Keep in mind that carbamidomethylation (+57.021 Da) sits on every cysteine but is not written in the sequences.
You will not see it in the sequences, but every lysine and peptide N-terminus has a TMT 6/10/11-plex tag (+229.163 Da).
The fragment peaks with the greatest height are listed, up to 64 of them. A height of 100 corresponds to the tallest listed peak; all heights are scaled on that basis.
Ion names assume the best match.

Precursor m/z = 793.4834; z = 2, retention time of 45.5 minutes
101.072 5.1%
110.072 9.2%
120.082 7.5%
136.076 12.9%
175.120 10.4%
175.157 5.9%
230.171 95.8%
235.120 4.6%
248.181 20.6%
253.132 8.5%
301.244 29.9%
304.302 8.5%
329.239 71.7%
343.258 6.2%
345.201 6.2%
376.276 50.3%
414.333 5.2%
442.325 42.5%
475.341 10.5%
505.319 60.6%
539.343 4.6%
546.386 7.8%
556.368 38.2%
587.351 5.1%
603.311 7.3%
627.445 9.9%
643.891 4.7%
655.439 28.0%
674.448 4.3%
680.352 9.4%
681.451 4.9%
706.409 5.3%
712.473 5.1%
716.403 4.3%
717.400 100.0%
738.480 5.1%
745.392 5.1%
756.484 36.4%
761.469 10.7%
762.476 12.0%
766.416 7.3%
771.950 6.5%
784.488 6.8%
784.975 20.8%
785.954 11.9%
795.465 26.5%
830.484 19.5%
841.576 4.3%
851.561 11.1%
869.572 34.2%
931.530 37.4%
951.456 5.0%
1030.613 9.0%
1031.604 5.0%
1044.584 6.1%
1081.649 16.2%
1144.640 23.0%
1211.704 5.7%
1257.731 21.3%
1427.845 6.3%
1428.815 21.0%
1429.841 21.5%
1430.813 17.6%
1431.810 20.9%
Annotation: y1 +K = 376.28, y2 +E = 505.32, y4 +PD = 717.40, y5 +L = 830.48, y6 +T = 931.53, y8 +NV = 1144.64, y9 +I = 1257.73, b1 +V = 329.24, b2 +I = 442.33, b3 +N = 556.37, b4 +V = 655.44, b5 +T = 756.48, b6 +L = 869.57, b8 +PD = 1081.65, b3-NH3 = 539.34, b5-H2O = 738.48, b6-H2O = 851.56, a1 = 301.24, a2 = 414.33, a4 = 627.45, a6 = 841.58, precursor-NH3^2 = 784.98, cleaved tag = 230.17
What it could be: {"VINVTLPDEK": 0.99}
Modified residues: only the fixed ones; Formula: C66[13C]8H126N14[15N]2O21; Monoisotopic mass: 1584.9493 Da; Intensity explained: 67%; Source protein: ATP-dependent RNA helicase DDX1 (Ddx1, Q641Y8); Species: Rattus norvegicus; Observed mass: 1584.952 Da; Order taken from the database: P7-D8

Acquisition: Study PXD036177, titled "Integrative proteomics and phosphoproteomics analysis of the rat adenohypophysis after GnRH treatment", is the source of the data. Sample origin: Rattus norvegicus. Recorded for this sample: material: adenohypophysis; multiplexed conditions: negative control and GnRH (gonadorelin) treated. Proteolysis: trypsin. MS instrument: Q Exactive HF | fragmentation: HCD.